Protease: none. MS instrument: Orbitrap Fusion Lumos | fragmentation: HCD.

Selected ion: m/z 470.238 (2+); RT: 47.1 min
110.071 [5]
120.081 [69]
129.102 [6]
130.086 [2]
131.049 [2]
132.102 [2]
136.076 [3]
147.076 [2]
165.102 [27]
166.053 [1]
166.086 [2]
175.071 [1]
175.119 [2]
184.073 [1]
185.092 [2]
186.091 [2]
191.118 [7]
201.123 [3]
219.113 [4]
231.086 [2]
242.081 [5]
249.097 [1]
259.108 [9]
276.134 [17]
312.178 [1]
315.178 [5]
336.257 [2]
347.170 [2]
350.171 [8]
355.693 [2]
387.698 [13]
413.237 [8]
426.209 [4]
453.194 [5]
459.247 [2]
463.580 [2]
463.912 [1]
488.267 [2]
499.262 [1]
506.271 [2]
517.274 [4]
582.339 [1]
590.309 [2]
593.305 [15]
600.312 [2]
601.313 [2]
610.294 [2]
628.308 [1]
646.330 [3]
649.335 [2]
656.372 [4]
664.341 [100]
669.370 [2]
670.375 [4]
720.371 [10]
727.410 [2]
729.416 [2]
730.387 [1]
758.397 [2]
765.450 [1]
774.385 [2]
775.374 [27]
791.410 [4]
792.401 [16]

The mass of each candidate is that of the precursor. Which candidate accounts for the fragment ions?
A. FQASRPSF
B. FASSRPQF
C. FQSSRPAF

(A)
b and y ion matches: 11 for A, 6 for B and 6 for C.

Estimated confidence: firm, 99%
Fragment assignments: 166.086 y1 | 350.171 y3 | 506.271 y4 | 593.305 y5 | 664.341 y6 | 792.401 y7 | 276.134 b2 | 347.170 b3 | 590.309 b5 | 774.385 b7 | 387.698 b7²⁺ | 488.267 y4-H2O | 646.330 y6-H2O | 775.374 y7-NH3 | 259.108 b2-NH3 | 185.092 PS internal | 315.178 ASR internal | 120.081 F immonium
Probably mixed in: NVRETHSLFFR [z=3] - 175.119 y1 | 499.262 b4 | 582.339 y4 | 600.312 b5 | 669.370 y5